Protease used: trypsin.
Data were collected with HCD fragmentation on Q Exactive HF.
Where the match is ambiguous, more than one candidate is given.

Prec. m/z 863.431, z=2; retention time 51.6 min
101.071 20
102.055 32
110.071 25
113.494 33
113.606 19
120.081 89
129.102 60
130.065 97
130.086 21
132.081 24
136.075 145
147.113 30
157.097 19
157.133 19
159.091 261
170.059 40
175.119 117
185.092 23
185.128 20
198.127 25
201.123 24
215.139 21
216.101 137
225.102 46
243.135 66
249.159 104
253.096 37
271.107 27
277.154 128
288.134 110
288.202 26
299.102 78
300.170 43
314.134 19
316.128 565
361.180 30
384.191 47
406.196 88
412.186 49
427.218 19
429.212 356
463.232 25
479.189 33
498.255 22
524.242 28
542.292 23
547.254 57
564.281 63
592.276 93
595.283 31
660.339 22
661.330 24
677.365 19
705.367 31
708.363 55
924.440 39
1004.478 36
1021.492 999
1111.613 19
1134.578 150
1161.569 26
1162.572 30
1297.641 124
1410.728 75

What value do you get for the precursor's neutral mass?
1724.847 Da, the result of (m/z minus 1.00728) times 2.

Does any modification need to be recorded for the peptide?
No, nothing to report.

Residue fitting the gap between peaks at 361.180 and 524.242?
The residue matching the gap of 163.062 is tyrosine (Y), residue mass 163.063.

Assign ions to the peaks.
- y1, 175.119
- y3, 361.180
- y4, 524.242
- y5, 595.283
- y6, 708.363
- y8, 924.440
- y9, 1021.492
- y10, 1134.578
- y11, 1297.641
- y12, 1410.728
- b2, 316.128
- b3, 429.212
- b4, 592.276
- a2, 288.134
- a4, 564.281
- PS-CO internal, 157.097
- LA-CO internal, 157.133
- PS internal, 185.092
- LA internal, 185.128
- EL-CO internal, 215.139
- EL internal, 243.135
- LY-CO internal, 249.159
- LY internal, 277.154
- PSE internal, 314.134
- ELY internal, 406.196
- IPSE internal, 427.218
- PSELA internal, 498.255
- E immonium, 102.055
- Y immonium, 136.075
- W immonium, 159.091

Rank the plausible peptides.
WELYIPSELAYGER [0.99]

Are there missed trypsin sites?
No.

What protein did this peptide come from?
peptidylprolyl isomerase (PCOR1329_LOCUS66596, A0ABN9WI33, Prorocentrum cordatum), residues 156 to 169 (not unique: other genes encoding it, 1).

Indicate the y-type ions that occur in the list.
y1, y3, y4, y5, y6, y8, y9, y10, y11 and y12.